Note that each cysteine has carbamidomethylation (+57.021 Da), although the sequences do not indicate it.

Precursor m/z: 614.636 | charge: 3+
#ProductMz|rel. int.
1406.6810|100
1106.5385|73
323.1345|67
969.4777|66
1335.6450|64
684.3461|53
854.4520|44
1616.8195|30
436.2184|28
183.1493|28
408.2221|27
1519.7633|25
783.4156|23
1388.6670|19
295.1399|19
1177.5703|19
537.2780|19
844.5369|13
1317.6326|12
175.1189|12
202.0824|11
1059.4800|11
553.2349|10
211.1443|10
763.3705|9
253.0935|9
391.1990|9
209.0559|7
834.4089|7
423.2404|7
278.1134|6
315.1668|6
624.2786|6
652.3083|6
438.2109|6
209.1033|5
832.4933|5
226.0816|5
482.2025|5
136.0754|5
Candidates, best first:
#1 (pyro)-QNPLAGTAHDAVFNTFR (confidence 99%)
Modified residues: cyclisation to pyroglutamate on the N-terminus | Theoretical neutral mass: 1840.8856 Da | Explained intensity: 88% | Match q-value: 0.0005 | Observed mass: 1840.886 Da | Order not fixed by the main ion series: Q1-N2, G6-T7, N14-F16
Annotated peaks: 175.12 is y1+ | 183.15 is int(PL-CO) | 209.06 is b2-NH3+ | 209.10 is int(AH) | 211.14 is int(PL) | 226.08 is b2+ | 253.09 is int(HD) | 295.14 is a3+ | 323.13 is b3+ | 408.22 is a4+ | 436.22 is b4+ | 537.28 is y4+ | 684.35 is y5+ | 783.42 is y6+ | 854.45 is y7+ | 969.48 is y8+ | 1059.48 is b11+ | 1106.54 is y9+ | 1177.57 is y10+ | 1317.63 is y12-H2O+ | 1335.65 is y12+ | 1388.67 is y13-H2O+ | 1406.68 is y13+ | 1519.76 is y14+ | 1616.82 is y15+

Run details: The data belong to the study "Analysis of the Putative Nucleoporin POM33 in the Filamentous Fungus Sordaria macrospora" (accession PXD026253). Sampled organism(s): Sordaria macrospora. Experimental condition: material: mycelium; medium: biomalt maize medium (BMM), liquid; time: 3 days growth; extract: anti-TagRFP-T pulldown, in-gel tryptic digest. Digested with trypsin. The spectra were recorded on Q Exactive HF. Where isotope peaks gave a fragment's charge, it was converted to its singly charged m/z.